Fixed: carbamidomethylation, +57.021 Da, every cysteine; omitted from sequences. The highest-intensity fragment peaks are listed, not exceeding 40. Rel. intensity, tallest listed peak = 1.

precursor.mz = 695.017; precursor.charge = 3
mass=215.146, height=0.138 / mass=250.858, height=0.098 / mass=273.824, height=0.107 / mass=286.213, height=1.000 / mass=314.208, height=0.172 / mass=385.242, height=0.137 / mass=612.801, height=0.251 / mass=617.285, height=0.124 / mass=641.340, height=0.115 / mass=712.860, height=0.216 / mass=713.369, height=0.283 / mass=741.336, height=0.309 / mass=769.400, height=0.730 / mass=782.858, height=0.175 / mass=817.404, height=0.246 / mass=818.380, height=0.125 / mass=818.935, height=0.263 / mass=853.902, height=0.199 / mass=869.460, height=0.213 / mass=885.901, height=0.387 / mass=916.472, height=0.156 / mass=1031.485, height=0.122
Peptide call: DTETVLK(+72.02)TTGYSDRPTAR
P(correct): 0.40
Next best: none in contention
Neutral mass: 2082.029 Da
Labelled peaks: 612.80 [y11++]; 712.86 [y12++]; 769.40 [y13++]; 818.94 [y14++]; 869.46 [y15++]; 314.21 [int. TVL]; 713.37 [y12++ iso1]

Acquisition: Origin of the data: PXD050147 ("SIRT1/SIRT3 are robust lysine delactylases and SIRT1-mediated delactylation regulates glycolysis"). Biological source: Homo sapiens. Sample details: strain: HepG2; material: cells; health: hepatoblastoma; genotype: SIRT1 knockout; extract: lysine lactylation peptide enrichment (pan anti-Kla). Protein cleavage by trypsin. Instrument: Q Exactive HF; fragmentation: HCD.